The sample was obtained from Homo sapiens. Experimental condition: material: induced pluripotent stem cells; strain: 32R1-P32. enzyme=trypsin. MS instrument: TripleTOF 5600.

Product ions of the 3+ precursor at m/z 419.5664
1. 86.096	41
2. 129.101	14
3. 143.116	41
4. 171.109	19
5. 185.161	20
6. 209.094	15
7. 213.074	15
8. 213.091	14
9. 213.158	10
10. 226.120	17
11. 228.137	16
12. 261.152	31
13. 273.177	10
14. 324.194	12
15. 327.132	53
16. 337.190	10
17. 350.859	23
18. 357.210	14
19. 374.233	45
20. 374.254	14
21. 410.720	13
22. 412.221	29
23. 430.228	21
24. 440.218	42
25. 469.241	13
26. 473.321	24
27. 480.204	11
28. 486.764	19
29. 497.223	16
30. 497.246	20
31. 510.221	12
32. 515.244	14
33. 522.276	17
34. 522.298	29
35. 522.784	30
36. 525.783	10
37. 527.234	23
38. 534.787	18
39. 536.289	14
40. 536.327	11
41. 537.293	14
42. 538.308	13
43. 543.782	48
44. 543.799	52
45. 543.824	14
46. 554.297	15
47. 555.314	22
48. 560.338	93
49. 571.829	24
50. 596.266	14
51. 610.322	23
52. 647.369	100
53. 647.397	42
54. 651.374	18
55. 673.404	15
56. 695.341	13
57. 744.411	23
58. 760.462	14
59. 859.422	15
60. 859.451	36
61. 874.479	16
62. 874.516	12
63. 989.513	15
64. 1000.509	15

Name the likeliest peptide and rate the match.
- GLPDNISSVLNK	99%

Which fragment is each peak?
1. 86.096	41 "immonium L/I"
2. 129.101	14 "y_1-H2O"
3. 143.116	41 "a_2"
4. 171.109	19 "unknown"
5. 185.161	20 "unknown"
6. 209.094	15 "unknown"
7. 213.074	15 "unknown"
8. 213.091	14 "unknown"
9. 213.158	10 "unknown"
10. 226.120	17 "unknown"
11. 228.137	16 "unknown"
12. 261.152	31 "y_2"
13. 273.177	10 "unknown"
14. 324.194	12 "y_6++"
15. 327.132	53 "internal-PDN"
16. 337.190	10 "unknown"
17. 350.859	23 "unknown"
18. 357.210	14 "y_3-NH3"
19. 374.233	45 "y_3"
20. 374.254	14 "unknown"
21. 410.720	13 "unknown"
22. 412.221	29 "unknown"
23. 430.228	21 "unknown"
24. 440.218	42 "unknown"
25. 469.241	13 "unknown"
26. 473.321	24 "unknown"
27. 480.204	11 "b_5-NH3"
28. 486.764	19 "unknown"
29. 497.223	16 "unknown"
30. 497.246	20 "unknown"
31. 510.221	12 "unknown"
32. 515.244	14 "unknown"
33. 522.276	17 "unknown"
34. 522.298	29 "unknown"
35. 522.784	30 "unknown"
36. 525.783	10 "unknown"
37. 527.234	23 "unknown"
38. 534.787	18 "y_10-H2O++"
39. 536.289	14 "unknown"
40. 536.327	11 "unknown"
41. 537.293	14 "unknown"
42. 538.308	13 "unknown"
43. 543.782	48 "unknown"
44. 543.799	52 "y_10++"
45. 543.824	14 "unknown"
46. 554.297	15 "unknown"
47. 555.314	22 "unknown"
48. 560.338	93 "y_5"
49. 571.829	24 "unknown"
50. 596.266	14 "unknown"
51. 610.322	23 "b_6"
52. 647.369	100 "y_6"
53. 647.397	42 "unknown"
54. 651.374	18 "unknown"
55. 673.404	15 "unknown"
56. 695.341	13 "unknown"
57. 744.411	23 "unknown"
58. 760.462	14 "y_7"
59. 859.422	15 "unknown"
60. 859.451	36 "unknown"
61. 874.479	16 "unknown"
62. 874.516	12 "y_8"
63. 989.513	15 "y_9"
64. 1000.509	15 "unknown"